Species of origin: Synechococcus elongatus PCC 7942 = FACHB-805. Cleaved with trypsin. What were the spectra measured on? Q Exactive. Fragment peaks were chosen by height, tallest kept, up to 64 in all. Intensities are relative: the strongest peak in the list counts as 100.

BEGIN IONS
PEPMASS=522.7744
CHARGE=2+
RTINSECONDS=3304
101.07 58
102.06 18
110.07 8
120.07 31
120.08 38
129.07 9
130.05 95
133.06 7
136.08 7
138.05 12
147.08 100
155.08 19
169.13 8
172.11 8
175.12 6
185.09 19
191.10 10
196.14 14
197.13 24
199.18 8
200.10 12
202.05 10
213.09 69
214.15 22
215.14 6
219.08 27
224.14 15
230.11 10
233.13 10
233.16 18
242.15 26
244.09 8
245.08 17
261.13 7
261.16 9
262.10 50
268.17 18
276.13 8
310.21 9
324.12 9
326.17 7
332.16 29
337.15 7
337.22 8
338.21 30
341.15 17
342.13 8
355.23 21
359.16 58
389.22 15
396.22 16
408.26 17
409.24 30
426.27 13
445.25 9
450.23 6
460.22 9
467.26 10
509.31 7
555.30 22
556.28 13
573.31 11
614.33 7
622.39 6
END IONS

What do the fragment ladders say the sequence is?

For precursor m/z 522.7744 and charge 2+: neutral mass 1043.534 Da.

y series from the C-terminal end, starting value H2O + H+ (19.018):
y1 147.08: +128.06 = Q
y2 262.10: +115.02 = D
y3 359.16: +97.06 = P
MH+ minus the last y ion: 685.38 = unidentified residues

b ions, from the N-terminus, starting at a proton (1.007):
b2 242.15: +241.14 = possibly L/I + Q
b3 355.23: +113.08 = L/I
b4 426.27: +71.04 = A
b5 573.31: +147.04 = M(+15.99)

Across the two ladders, b 573.31 to the complement of y 359.16: 113.08 = L/I

Result: <gap 241.14>LAM[Oxidation]LPDQ, incomplete where a mass is shown. I and L are not distinguished.

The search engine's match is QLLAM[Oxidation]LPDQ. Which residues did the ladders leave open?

241.14: QL, 241.143 by calculation
Calculated mass 1043.532 Da; observed 1043.534 Da.

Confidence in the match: secure
Peak assignments:
| m/z | ion |
|---|---|
| 147.08 | y1 |
| 262.10 | y2 |
| 359.16 | y3 |
| 242.15 | b2 |
| 355.23 | b3 |
| 426.27 | b4 |
| 573.31 | b5 |
| 129.07 | y1-H2O |
| 130.05 | y1-NH3 |
| 244.09 | y2-H2O |
| 245.08 | y2-NH3 |
| 341.15 | y3-H2O |
| 342.13 | y3-NH3 |
| 224.14 | b2-H2O |
| 337.22 | b3-H2O |
| 338.21 | b3-NH3 |
| 408.26 | b4-H2O |
| 409.24 | b4-NH3 |
| 509.31 | b5-CH4SO |
| 555.30 | b5-H2O |
| 556.28 | b5-NH3 |
| 622.39 | b6-CH4SO |
| 101.07 | a1 |
| 214.15 | a2 |
| 185.09 | int. PD-CO |
| 213.09 | int. PD |
| 219.08 | int. AM[Oxidation] |
| 233.13 | int. M[Oxidation]L-CO |
| 261.13 | int. M[Oxidation]L |
| 326.17 | int. LPD |
| 332.16 | int. LAM[Oxidation] |
| 445.25 | int. LLAM[Oxidation] |